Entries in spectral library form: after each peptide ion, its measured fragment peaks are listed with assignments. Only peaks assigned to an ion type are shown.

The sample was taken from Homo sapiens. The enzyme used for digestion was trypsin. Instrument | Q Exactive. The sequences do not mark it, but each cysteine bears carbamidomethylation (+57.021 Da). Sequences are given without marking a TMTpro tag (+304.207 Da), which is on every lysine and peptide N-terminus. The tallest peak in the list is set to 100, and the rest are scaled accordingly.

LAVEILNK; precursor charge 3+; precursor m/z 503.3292
305.216  10 intact tag; 418.294  11 b1; 451.319  19 y1; 489.336  21 b2; 565.364  50 y2; 588.403  21 b3; 678.450  15 y3; 717.446  100 b4; 830.531  23 b5
Confidence in the match: very high, 99%